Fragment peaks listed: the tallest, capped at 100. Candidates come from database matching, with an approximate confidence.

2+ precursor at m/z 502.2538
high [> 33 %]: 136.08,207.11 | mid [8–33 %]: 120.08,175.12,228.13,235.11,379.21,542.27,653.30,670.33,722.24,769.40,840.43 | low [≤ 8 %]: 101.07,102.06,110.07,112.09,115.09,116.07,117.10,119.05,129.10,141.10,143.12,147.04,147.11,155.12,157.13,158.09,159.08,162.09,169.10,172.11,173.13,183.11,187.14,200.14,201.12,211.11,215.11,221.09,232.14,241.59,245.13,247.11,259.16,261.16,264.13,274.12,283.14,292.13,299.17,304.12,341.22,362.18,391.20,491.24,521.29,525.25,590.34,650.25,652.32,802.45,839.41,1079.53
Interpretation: YAVQYFGR
Probability: 0.99
Other contenders: none in contention
PTMs: none
Elemental formula: C48H66N12O12
Theoretical neutral mass: 1002.4923 Da
Matched intensity: 74%
Cleavages seen: 7 of 7
Precursor neutral mass: 1002.493 Da
Residues whose order the peaks leave open: none
Peak labels: [(175.12, "y1+"), (232.14, "y2+"), (379.21, "y3+"), (542.27, "y4+"), (670.33, "y5+"), (769.40, "y6+"), (840.43, "y7+"), (235.11, "b2+"), (158.09, "y1-NH3+"), (215.11, "y2-NH3+"), (362.18, "y3-NH3+"), (525.25, "y4-NH3+"), (653.30, "y5-NH3+"), (207.11, "a2+"), (200.14, "internal VQ-CO"), (228.13, "internal VQ"), (264.13, "internal QY-CO"), (292.13, "internal QY"), (299.17, "internal AVQ"), (391.20, "internal VQY"), (101.07, "imm(Q)"), (112.09, "imm(R-NH3)"), (120.08, "imm(F)"), (136.08, "imm(Y)")]

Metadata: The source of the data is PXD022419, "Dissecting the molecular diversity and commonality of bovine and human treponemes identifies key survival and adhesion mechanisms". Conditions of this sample: material: cell pellet. Digestion enzyme: trypsin. For these measurements the instrument was Q Exactive.